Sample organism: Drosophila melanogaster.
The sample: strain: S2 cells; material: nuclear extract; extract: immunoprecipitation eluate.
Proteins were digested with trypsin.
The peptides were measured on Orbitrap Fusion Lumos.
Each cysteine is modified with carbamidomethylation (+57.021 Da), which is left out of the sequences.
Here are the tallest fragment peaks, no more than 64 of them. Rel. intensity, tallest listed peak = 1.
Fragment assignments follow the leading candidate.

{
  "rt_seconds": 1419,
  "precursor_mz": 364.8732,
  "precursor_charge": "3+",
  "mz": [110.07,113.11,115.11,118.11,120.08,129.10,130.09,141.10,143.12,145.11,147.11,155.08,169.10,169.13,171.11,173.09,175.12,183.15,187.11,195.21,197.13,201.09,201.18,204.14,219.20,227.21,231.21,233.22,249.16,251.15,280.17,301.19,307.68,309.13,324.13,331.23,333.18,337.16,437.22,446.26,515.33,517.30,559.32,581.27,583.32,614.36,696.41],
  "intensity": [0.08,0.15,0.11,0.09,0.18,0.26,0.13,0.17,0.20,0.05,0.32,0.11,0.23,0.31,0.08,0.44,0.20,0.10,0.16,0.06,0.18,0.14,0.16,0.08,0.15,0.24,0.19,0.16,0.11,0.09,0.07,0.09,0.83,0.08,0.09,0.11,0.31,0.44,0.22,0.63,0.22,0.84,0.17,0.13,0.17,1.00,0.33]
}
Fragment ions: [(147.11, "y1"), (331.23, "y3"), (446.26, "y4"), (583.32, "y5"), (696.41, "y6"), (201.09, "b2"), (129.10, "y1-H2O"), (130.09, "y1-NH3"), (173.09, "a2"), (324.13, "int(HDA)"), (110.07, "imm. H")]
Top candidate: AEPVIHDALK
Certainty: 0.99
Not ruled out: none in contention
PTMs: none
Chemical formula: C49H81N13O15
Calculated mass: 1091.5975 Da
Precursor error: +0.2 ppm
Explained intensity: 25%
Protein: Thioredoxin domain-containing protein 17 (cl, Q9VMQ9)
Location: 49-58
Protein's organism: Drosophila melanogaster
Neutral mass: 1091.598 Da
Stretches of unproven order: A1-E2, P3-V4, A8-L9